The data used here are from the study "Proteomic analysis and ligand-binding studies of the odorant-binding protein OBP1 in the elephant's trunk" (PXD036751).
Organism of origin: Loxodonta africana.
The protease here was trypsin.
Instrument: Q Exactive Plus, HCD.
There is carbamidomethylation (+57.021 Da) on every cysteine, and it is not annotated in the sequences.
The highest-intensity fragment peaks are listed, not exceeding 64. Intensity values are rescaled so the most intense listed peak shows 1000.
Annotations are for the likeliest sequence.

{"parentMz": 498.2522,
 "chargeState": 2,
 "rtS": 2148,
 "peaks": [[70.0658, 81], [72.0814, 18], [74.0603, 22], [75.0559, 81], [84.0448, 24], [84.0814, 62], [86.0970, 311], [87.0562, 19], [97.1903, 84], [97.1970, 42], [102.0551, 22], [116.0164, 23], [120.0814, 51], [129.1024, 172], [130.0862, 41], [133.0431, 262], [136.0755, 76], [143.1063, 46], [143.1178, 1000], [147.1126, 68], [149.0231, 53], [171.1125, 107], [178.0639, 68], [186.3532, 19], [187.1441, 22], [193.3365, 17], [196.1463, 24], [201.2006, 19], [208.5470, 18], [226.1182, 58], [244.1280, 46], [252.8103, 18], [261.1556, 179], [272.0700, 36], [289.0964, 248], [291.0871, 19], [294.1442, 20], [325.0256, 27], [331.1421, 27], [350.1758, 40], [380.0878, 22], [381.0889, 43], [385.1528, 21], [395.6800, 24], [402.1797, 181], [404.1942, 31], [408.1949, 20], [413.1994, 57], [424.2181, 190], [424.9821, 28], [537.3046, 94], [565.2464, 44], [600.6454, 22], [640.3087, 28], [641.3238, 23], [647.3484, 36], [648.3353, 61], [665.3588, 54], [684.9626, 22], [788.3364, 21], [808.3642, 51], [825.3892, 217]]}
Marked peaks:
147.1126: y1 +K
261.1556: y2 +N
424.2181: y3 +Y
537.3046: y4 +L
665.3588: y5 +Q
825.3892: y6 +C
413.1994: y6++
171.1125: b2 +GI
331.1421: b3 +C
129.1024: y1-H2O
130.0862: y1-NH3
244.1280: y2-NH3
648.3353: y5-NH3
808.3642: y6-NH3
143.1178: a2
289.0964: internal CQ
402.1797: internal ICQ
565.2464: internal CQLY
84.0448: immonium Q-NH3
84.0814: immonium K-NH3
86.0970: immonium L/I
87.0562: immonium N
133.0431: immonium C(cam)
136.0755: immonium Y
Peptide matches:
#1 GICQLYNK, probability 0.99
Modified residues: only the fixed ones
Monoisotopic mass: 994.4906 Da
Mass error: -0.8 ppm
Matched intensity: 74%
Bond coverage: 6 of 7
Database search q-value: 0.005
Specificity: one end was not made by the enzyme